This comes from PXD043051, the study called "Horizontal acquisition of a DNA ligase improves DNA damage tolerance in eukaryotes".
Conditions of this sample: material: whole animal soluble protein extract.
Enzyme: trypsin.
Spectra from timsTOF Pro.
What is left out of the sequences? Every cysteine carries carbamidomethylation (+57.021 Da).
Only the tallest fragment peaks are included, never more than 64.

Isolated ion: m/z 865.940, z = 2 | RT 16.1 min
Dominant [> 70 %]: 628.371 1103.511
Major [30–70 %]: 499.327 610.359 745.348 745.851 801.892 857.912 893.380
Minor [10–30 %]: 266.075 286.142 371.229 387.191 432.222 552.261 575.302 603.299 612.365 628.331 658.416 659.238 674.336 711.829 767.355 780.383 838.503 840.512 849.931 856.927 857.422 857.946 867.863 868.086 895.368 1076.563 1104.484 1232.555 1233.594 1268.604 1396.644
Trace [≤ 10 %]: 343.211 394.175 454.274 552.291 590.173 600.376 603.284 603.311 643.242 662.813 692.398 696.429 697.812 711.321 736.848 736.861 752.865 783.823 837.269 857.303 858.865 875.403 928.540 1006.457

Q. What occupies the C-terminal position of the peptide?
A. That is arginine (R).

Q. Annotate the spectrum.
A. 371.229 (b3) | 432.222 (y3) | 454.274 (b8-H2O++) | 499.327 (b4) | 552.261 (y9++) | 600.376 (a5) | 610.359 (b5-H2O) | 628.371 (b5) | 736.848 (y12-NH3++) | 745.348 (y12++) | 745.851 (y12++ isotope) | 801.892 (y13++) | 838.503 (b7) | 856.927 (precursor-H2O++) | 857.422 (precursor-NH3++) | 893.380 (y7) | 1006.457 (y8) | 1103.511 (y9) | 1232.555 (y10)

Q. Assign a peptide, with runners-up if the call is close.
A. KIEKEPISMNEQER
Est. probability: 99%
Close rivals: none in contention

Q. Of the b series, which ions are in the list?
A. b3, b4, b5 and b7.

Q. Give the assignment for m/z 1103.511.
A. m/z 1103.511 = y9; the last 9 residues (PISMNEQER), charge 1+.

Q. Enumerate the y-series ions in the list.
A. y3, y7, y8, y9, y10, y12 and y13.

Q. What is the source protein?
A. SH3 domain-containing protein (XAT740_LOCUS54188, A0A816EDA3, Adineta ricciae), residues 975 to 988.